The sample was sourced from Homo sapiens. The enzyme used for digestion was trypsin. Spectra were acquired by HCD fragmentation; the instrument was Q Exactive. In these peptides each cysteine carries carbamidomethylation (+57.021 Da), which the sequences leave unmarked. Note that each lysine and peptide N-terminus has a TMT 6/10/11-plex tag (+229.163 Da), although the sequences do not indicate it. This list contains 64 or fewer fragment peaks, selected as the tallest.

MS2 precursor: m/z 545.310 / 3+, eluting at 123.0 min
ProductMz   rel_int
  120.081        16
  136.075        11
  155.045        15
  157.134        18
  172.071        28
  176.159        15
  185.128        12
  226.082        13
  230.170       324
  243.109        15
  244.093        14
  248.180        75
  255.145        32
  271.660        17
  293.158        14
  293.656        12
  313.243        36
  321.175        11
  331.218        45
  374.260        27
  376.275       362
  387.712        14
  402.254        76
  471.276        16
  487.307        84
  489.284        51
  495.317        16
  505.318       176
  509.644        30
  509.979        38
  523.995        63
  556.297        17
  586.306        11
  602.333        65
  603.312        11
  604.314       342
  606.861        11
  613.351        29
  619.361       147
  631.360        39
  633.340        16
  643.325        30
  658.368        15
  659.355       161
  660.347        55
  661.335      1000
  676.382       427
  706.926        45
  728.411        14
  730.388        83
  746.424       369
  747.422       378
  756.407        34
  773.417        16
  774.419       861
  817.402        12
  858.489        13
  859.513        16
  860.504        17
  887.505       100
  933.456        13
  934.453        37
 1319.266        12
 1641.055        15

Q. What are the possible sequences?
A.
#1 TASDGLLAGNEK (99%)

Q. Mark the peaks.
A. 376.275 is y1, 505.318 is y2, 619.361 is y3, 676.382 is y4, 747.422 is y5, 860.504 is y6, 331.218 is b1, 402.254 is b2, 489.284 is b3, 604.314 is b4, 661.335 is b5, 774.419 is b6, 887.505 is b7, 487.307 is y2-18, 602.333 is y3-17, 658.368 is y4-18, 659.355 is y4-17, 730.388 is y5-17, 471.276 is b3-18, 586.306 is b4-18, 643.325 is b5-18, 756.407 is b6-18, 374.260 is a2, 633.340 is a5, 746.424 is a6, 859.513 is a7, 157.134 is internal LA-28, 172.071 is internal GN, 185.128 is internal LA, 226.082 is internal NE-18, 243.109 is internal AGN, 244.093 is internal NE, 230.170 is intact tag

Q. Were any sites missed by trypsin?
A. The peptide contains none.